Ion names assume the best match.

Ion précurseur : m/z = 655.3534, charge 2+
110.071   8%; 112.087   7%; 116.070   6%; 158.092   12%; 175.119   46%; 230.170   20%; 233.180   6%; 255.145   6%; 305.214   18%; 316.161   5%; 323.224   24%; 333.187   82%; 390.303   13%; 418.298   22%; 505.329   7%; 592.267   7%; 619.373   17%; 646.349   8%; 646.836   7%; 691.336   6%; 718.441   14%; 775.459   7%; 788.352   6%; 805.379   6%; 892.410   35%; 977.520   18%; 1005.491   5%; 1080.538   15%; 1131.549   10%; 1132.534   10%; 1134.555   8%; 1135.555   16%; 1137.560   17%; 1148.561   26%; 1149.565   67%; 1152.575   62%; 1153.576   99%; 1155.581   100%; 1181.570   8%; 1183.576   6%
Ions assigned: y3 333.187, y1 175.119, y9 892.410, b1 418.298, b7 977.520, tag ion 305.214, b3 619.373, b4 718.441, a1 390.303, y1-NH3 158.092, p-H2O(2+) 646.349, p-NH3(2+) 646.836, b2 505.329, y6 592.267, immonium R-NH3 112.087, b5 775.459, y8 805.379, y7 691.336, y8-NH3 788.352, y3-NH3 316.161
Possible identities:
#1 (+304.21)-ISNVGSN(+0.98)SAR (0.99)
Modifications: a TMTpro tag on the N-terminus and deamidation on N7
Elemental formula: C47[13C]7H93N15[15N]2O20
Theoretical neutral mass: 1308.6958 Da
Matched intensity: 40%
Cleavages seen: 7 of 9
Organism: Homo sapiens
Precursor neutral mass: 1308.692 Da

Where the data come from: Species sampled: Homo sapiens. The proteins were cleaved with trypsin. Instrument: Orbitrap Exploris 480, HCD.